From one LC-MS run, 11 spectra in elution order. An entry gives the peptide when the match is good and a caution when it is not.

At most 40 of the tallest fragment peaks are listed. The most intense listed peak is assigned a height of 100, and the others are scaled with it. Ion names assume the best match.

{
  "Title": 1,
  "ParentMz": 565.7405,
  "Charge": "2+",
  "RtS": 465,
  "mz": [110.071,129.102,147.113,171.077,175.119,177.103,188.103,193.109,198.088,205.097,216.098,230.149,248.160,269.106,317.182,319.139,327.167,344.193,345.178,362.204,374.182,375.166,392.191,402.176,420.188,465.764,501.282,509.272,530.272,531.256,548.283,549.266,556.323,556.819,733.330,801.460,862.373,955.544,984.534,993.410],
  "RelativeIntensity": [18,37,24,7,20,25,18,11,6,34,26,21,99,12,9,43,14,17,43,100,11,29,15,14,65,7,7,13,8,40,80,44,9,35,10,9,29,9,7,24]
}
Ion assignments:
* 110.071 = imm. H
* 175.119 = y1
* 269.106 = b2
* 733.330 = y6
* 862.373 = y7
* 993.410 = y8
Rank 1: HMEEAC[Propionamide]SPR
Chance of being right: 0.35
Observed mass: 1129.466 Da

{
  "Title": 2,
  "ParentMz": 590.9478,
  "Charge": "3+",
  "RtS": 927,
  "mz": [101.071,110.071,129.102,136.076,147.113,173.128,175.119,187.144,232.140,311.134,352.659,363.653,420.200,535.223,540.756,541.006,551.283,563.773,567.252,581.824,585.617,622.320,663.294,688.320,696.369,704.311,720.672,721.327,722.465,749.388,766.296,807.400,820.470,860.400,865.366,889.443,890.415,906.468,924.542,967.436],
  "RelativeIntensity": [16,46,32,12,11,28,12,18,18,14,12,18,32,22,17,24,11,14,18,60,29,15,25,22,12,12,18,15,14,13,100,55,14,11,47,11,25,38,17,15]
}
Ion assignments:
* 101.071 = imm. Q
* 136.076 = imm. Y
* 175.119 = y1
* 420.200 = y3
* 551.283 = b5
* 622.320 = b6
* 663.294 = y5
* 766.296 = y6
* 807.400 = b8
* 865.366 = y7
* 889.443 = b9-17
* 906.468 = b9
Rank 1: KSTAYAGQVVCQDAC[Propionamide]R
Chance of being right: 0.75
Observed mass: 1769.822 Da

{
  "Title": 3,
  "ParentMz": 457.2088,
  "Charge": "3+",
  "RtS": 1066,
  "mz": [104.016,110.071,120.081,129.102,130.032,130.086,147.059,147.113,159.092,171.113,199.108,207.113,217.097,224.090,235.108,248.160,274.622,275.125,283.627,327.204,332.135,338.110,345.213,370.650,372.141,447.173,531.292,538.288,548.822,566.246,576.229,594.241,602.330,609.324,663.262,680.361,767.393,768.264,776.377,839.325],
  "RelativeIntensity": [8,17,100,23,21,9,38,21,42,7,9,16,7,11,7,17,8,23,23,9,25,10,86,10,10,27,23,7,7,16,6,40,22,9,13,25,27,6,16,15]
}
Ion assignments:
* 110.071 = imm. H
* 120.081 = imm. F
* 129.102 = y1-18
* 130.086 = y1-17
* 147.113 = y1
* 159.092 = imm. W
* 171.113 = int PT-28
* 199.108 = int PT
* 224.090 = b4(2+)
* 248.160 = y2
* 275.125 = b2
* 327.204 = y3-18
* 345.213 = y3
* 372.141 = b3-18
* 447.173 = b4
* 531.292 = y4
* 566.246 = a5
* 576.229 = b5-18
* 594.241 = b5
* 602.330 = y5
* 776.377 = y6
* 839.325 = b7
Rank 1: HHDGFC[Propionamide]AWPTK
Chance of being right: 0.90
Calculated mass: 1368.6033 Da
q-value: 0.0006
Observed mass: 1368.605 Da
Residues whose order the peaks leave open: D3-G4

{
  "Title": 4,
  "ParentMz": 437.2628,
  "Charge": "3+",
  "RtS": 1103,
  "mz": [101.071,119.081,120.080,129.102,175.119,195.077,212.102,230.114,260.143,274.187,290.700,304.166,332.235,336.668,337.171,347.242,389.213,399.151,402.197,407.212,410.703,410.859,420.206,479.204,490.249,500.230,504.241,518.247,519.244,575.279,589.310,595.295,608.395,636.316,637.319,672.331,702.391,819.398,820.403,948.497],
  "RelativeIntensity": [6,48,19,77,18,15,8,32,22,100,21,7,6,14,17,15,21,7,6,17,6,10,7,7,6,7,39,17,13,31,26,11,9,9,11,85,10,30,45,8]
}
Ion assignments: none made
Rank 1: none found
Observed mass: 1308.767 Da

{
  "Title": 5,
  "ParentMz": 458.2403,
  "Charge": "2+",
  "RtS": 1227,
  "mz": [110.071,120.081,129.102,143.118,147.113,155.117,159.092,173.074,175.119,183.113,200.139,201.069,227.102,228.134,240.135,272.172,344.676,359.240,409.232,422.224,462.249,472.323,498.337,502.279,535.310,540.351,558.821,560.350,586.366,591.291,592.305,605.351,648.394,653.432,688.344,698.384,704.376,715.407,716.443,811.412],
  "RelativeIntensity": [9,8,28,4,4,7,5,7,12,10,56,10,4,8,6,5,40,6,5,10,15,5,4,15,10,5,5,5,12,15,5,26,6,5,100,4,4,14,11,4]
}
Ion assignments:
* 173.074 = a2
* 175.119 = y1
* 201.069 = b2
* 359.240 = y3
* 472.323 = y4
* 586.366 = y5
* 698.384 = y6-17
* 715.407 = y6
Rank 1: [Delta:H(2)C(2)]-ACENIIAR
Chance of being right: 0.40
Observed mass: 914.466 Da

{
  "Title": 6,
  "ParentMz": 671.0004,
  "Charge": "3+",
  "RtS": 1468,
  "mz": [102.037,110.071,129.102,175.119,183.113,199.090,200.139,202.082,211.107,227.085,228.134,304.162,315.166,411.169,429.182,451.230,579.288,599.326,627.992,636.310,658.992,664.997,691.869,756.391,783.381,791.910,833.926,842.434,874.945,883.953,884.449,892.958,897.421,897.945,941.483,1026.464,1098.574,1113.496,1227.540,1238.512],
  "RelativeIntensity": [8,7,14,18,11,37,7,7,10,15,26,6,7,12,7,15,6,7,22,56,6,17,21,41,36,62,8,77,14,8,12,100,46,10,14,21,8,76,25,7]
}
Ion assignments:
* 102.037 = a1
* 110.071 = imm. H
* 175.119 = y1
* 199.090 = a2
* 227.085 = b2
* 411.169 = b4-18
* 429.182 = b4
* 599.326 = y10(2+)
* 627.992 = y17(3+)
* 664.997 = parent-18(3+)
* 691.869 = y12(2+)
* 756.391 = y13(2+)
* 791.910 = y14(2+)
* 833.926 = y15-17(2+)
* 842.434 = y15(2+)
* 883.953 = y16-18(2+)
* 884.449 = y16-17(2+)
* 892.958 = y16(2+)
* 941.483 = y17(2+)
Rank 1: [Delta:H(2)C(2)]-CPTTAENAHERLATLAMR
Chance of being right: 0.25
Observed mass: 2009.979 Da

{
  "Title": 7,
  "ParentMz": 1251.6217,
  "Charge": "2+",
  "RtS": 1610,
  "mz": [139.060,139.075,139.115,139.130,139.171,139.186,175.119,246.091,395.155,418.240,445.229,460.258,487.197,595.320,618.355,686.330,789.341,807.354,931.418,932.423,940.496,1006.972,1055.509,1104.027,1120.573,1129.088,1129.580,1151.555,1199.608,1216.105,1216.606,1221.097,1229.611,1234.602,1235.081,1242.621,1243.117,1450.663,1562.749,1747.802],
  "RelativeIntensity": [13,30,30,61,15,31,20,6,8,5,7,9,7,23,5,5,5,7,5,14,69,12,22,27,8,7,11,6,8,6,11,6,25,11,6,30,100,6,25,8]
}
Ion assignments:
* 175.119 = y1
* 246.091 = b2
* 418.240 = y4
* 618.355 = y6
* 940.496 = y9
* 1055.509 = y10
* 1120.573 = y20-17(2+)
* 1129.088 = y20(2+)
* 1129.580 = y20(2+)+i
* 1242.621 = parent-18(2+)
* 1243.117 = parent-17(2+)
* 1562.749 = b13
Rank 1: MNPVTFNC[Propionamide]TVLRDGHQSLAATR
Chance of being right: 0.35
Observed mass: 2501.229 Da

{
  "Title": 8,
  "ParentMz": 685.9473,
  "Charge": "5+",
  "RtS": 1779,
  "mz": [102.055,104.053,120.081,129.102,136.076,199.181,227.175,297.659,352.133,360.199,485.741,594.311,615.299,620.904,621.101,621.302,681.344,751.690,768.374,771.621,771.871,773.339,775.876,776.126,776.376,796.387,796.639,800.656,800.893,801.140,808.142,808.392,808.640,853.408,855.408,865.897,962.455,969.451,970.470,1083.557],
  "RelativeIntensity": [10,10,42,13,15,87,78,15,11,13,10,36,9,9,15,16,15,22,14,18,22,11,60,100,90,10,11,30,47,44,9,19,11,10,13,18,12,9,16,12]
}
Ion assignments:
* 102.055 = imm. E
* 104.053 = imm. M
* 120.081 = imm. F
* 199.181 = a2
* 227.175 = b2
* 297.659 = y6(2+)
* 360.199 = y4
* 594.311 = y6
* 615.299 = y18(3+)
* 620.904 = y29(5+)
* 621.101 = y29(5+)+i
* 621.302 = y29(5+)+2i
* 681.344 = y7
* 768.374 = y8
* 773.339 = y15(2+)
* 855.408 = y9
* 865.897 = y17(2+)
* 969.451 = y10
Rank 1: LIVPLNMRDGSVIC[Propionamide]IGKGNEEFNSSSPHGAGR
Chance of being right: 0.30
Observed mass: 3424.700 Da

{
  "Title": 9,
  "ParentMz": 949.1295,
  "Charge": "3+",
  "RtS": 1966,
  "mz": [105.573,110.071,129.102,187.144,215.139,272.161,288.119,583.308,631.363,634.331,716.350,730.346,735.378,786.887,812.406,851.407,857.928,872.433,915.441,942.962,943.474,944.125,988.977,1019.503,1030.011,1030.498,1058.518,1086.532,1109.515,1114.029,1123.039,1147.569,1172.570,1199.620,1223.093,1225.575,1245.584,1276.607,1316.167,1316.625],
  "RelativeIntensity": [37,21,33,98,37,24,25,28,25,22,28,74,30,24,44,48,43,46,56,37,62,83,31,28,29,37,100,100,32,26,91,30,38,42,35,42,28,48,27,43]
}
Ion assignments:
* 110.071 = imm. H
* 187.144 = a2
* 215.139 = b2
* 272.161 = b3
* 288.119 = int GET
* 583.308 = b6-18
* 857.928 = y15(2+)
* 1030.011 = y18(2+)
* 1058.518 = y19(2+)
* 1086.532 = y9
* 1114.029 = y20-18(2+)
* 1123.039 = y20(2+)
* 1172.570 = y21(2+)
* 1199.620 = y10
* 1223.093 = y22(2+)
Rank 1: TLGETVEGC[Propionamide]GIADETVIHPLENAYSR
Chance of being right: 0.35
Observed mass: 2844.367 Da

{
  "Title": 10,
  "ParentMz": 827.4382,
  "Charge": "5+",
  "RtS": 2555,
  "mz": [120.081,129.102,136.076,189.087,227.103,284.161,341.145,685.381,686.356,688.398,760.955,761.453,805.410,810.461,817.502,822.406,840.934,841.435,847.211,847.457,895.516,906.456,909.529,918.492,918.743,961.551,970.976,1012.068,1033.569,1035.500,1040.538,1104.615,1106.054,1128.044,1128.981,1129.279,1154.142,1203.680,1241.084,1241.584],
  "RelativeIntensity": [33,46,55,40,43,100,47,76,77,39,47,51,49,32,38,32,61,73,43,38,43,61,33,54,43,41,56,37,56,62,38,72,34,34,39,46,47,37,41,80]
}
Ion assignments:
* 341.145 = int PEN
* 685.381 = b6
* 686.356 = y6
* 688.398 = b19(3+)
* 760.955 = b14-18(2+)
* 761.453 = b14-17(2+)
* 805.410 = y14(2+)
* 817.502 = b15-18(2+)
* 840.934 = y15(2+)
* 841.435 = y15(2+)+i
* 895.516 = b8
* 906.456 = y16(2+)
* 970.976 = y17(2+)
* 1035.500 = y18(2+)
* 1040.538 = y9
* 1128.044 = y20(2+)
* 1241.084 = y22(2+)
* 1241.584 = y22(2+)+i
Rank 1: RMAVLNPLKVTITTLPENAEEMAEVLNNPEKPEEGVR as its M+1 isotope
Chance of being right: 0.90
Calculated mass: 4131.1344 Da
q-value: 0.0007
Observed mass: 4132.155 Da (M+1 peak)
Residues whose order the peaks leave open: R1-N6, P7-L8, K9-L15, P16-E17, N18-A19, E24-N28, P29-K31, P32-R37

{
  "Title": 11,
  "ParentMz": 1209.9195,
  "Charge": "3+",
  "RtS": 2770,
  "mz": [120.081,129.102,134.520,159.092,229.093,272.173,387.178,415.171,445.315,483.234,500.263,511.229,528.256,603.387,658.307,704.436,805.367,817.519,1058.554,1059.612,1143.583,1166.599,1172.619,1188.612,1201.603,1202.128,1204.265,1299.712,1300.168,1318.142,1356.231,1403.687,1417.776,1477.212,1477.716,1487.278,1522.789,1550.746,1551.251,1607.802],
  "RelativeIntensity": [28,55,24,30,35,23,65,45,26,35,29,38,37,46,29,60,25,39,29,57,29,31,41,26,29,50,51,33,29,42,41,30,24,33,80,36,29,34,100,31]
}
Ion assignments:
* 120.081 = imm. F
* 129.102 = y1-18
* 159.092 = imm. W
* 229.093 = b3
* 387.178 = a4
* 415.171 = b4
* 445.315 = y4
* 500.263 = a5
* 511.229 = b5-17
* 528.256 = b5
* 603.387 = y6
* 658.307 = b6-17
* 704.436 = y7
* 805.367 = b7-17
* 817.519 = y8
* 1318.142 = y23(2+)
* 1403.687 = y25(2+)
* 1417.776 = y13
* 1477.212 = y26(2+)
* 1477.716 = y26(2+)+i
* 1550.746 = y27(2+)
* 1551.251 = y27(2+)+i
Rank 1: GGNWLFFGNPYKATDFCYEDELNQ[Deamidated]LTGTGKLK
Chance of being right: 0.25
Could also be: GGNWLFFGNPYKATDFCYEDELN[Deamidated]QLTGTGKLK (confidence 0.20)
Localization is not certain.
Observed mass: 3626.737 Da

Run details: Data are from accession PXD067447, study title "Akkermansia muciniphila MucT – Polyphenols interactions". The sample material stems from Akkermansia muciniphila ATCC BAA-835. Recorded for this sample: strain: MucT (ATCC BAA-835); material: cells; medium: basal medium; treatment: vehicle control; time: 21 h. Cleaved with trypsin. Setup: Orbitrap Exploris 480, HCD.